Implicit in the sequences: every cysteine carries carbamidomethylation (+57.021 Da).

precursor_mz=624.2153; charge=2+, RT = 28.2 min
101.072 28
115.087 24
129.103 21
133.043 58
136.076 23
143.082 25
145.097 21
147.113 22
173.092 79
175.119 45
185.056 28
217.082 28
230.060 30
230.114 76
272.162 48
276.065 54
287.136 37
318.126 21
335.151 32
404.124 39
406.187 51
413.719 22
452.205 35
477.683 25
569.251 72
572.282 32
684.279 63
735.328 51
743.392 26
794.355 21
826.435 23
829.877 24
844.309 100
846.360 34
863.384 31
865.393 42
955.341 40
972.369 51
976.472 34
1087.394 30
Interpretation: CDQCDYACR, 99%
Molecular formula: C46H70N16O19S3 | Theoretical neutral mass: 1246.4165 Da | Precursor mass error: -0.4 ppm | Share of listed intensity explained: 47%
Fragment matches: y1 175.12, y2 335.15, y3 406.19, y4 569.25, y5 684.28, y6 844.31, y7 972.37, y8 1087.39, b2 276.07, b3 404.12, y2-NH3 318.13, y7-NH3 955.34, y7-H2O^2 477.68, a1 133.04, Imm-Q 101.07, Imm-Y 136.08
Probably mixed in: TAVIQGSENNSK/2 at m/z 624.32, with y1 147.11, b2 173.09, b3 272.16, y7 735.33, y8 863.38, y9 976.47

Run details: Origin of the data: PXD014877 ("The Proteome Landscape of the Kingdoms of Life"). Conditions of this sample: organism: Gallus gallus; fraction: high-pH fraction 7. Cleavage enzyme: trypsin. The mass spectrometer used was Q Exactive, with HCD as the fragmentation method.